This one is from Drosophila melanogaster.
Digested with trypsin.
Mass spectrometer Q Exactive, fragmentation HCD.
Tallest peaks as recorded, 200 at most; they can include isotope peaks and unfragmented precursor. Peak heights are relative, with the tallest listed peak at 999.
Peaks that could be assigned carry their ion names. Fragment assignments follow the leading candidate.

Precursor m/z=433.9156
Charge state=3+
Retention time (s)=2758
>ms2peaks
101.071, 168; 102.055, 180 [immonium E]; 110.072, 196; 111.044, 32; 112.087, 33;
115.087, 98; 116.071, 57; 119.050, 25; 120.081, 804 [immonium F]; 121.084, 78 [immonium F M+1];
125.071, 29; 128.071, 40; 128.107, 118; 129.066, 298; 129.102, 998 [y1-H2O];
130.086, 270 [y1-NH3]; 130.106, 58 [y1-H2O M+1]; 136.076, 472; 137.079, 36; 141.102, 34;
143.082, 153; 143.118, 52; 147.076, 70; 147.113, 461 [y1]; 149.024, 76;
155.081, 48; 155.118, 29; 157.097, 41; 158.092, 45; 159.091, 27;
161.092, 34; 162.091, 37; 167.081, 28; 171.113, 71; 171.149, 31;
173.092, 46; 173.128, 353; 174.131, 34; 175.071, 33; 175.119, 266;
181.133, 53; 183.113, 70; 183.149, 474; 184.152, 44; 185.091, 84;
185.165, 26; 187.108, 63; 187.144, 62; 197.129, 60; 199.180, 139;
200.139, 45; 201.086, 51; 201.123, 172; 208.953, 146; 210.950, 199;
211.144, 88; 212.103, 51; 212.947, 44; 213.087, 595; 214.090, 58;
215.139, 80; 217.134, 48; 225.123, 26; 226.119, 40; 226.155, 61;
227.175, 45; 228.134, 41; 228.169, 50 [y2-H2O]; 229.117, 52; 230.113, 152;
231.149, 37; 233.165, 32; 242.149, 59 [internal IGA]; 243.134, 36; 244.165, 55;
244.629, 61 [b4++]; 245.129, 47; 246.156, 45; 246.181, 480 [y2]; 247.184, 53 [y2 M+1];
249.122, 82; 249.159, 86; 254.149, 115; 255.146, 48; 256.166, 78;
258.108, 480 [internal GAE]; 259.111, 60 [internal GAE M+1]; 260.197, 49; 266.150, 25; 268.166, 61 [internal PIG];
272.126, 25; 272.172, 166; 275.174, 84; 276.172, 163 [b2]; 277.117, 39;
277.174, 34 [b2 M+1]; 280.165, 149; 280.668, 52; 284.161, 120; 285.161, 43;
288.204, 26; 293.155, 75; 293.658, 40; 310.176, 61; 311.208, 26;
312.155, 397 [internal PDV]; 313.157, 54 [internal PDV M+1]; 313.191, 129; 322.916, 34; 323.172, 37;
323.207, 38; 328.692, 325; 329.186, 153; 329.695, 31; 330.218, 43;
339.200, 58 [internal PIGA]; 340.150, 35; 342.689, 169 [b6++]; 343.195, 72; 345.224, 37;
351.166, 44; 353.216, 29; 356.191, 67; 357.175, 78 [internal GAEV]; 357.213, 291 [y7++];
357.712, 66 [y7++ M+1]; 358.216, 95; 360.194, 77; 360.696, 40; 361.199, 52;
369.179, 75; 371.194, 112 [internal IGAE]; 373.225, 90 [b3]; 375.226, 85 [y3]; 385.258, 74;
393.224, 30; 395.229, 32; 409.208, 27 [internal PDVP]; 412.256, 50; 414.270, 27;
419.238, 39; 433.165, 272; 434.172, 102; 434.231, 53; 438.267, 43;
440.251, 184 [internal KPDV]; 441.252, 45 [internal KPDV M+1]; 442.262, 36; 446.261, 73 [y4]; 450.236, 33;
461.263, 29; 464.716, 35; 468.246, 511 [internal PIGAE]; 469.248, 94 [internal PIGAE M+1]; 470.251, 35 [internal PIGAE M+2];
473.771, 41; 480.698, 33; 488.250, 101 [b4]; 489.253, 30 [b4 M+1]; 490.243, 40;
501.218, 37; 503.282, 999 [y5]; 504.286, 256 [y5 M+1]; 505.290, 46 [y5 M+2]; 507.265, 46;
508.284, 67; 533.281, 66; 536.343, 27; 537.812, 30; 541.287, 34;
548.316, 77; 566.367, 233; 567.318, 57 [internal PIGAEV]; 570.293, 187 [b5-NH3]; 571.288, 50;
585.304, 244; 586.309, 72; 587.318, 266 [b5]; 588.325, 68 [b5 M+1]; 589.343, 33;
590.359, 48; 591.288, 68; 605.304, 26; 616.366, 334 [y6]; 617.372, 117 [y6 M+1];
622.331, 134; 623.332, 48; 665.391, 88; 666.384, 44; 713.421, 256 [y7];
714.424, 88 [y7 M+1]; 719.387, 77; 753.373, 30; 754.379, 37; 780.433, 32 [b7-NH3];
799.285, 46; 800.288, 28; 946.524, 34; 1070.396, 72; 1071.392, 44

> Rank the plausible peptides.
FKPDVPIGAEVK
Match confidence: 0.99
Not ruled out: none in contention

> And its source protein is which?
5'-3' exoribonuclease 2 homolog (Rat1, Q9VM71), residues 291 to 302.